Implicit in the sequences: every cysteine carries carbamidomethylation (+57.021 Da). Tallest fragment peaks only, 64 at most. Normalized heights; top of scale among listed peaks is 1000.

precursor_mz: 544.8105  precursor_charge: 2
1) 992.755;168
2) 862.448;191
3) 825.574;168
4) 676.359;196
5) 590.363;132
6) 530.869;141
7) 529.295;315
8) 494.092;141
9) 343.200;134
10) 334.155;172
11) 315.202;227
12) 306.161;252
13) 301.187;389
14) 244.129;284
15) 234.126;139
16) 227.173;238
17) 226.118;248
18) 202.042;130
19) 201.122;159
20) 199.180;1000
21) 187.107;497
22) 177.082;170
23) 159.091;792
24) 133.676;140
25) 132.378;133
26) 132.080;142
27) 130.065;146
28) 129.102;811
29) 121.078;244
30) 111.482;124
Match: LIWFVDKPA
Est. probability: 99%
PTMs: none
Molecular formula: C55H81N11O12
Theoretical neutral mass: 1087.6066 Da
Intensity explained: 52%
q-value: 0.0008
Neutral mass: 1087.606 Da
Order not fixed by the main ion series: V5-D6, P8-A9
Peak annotations: immonium W = 159.091, y2 = 187.107, a2 = 199.180, b2 = 227.173, int. DK = 244.129, int. WF-CO = 306.161, y3 = 315.202, int. WF = 334.155, y5 = 529.295, y6 = 676.359, y7 = 862.448

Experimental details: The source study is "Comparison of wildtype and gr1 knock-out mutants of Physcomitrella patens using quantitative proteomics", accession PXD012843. Origin (species): Physcomitrium patens. Sample conditions: material: protonema; treatment: low light; mixed genotypes: wild type background (plastid roGFP2 sensor line) and gr1 knockout. The proteins underwent trypsin digestion. Data were collected with HCD fragmentation on Q Exactive.